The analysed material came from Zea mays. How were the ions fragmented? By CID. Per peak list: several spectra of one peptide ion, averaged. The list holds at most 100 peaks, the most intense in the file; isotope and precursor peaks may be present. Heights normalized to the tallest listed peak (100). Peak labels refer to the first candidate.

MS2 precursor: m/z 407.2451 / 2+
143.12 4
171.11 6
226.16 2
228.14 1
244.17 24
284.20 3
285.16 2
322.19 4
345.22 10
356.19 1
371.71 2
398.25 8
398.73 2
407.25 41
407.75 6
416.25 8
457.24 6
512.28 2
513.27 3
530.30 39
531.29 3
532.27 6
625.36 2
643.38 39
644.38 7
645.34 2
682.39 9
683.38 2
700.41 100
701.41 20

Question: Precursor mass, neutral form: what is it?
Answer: From (m/z − 1.00728) × 2 we get 812.476 Da.

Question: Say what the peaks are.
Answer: 244.17 -> y2, 345.22 -> y3, 416.25 -> y4, 530.30 -> y5, 643.38 -> y6, 322.19 -> y6²⁺, 700.41 -> y7, 171.11 -> b2, 284.20 -> b3, 398.25 -> b4, 226.16 -> y2-H2O, 512.28 -> y5-H2O, 513.27 -> y5-NH3, 625.36 -> y6-H2O, 682.39 -> y7-H2O, 683.38 -> y7-NH3, 143.12 -> a2, 407.25 -> precursor²⁺, 228.14 -> int. LN, 285.16 -> int. GLN, 356.19 -> int. GLNA, 407.75 -> precursor²⁺+i, 531.29 -> y5+i, 644.38 -> y6+i, 701.41 -> y7+i

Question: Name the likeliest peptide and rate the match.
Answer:
#1 LGLNATPK [firm, 99%]

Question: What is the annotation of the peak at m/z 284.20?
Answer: m/z 284.20 is labelled b3, which refers to the first 3 residues (LGL), charge 1+.

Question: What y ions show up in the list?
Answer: y2, y3, y4, y5, y6 and y7.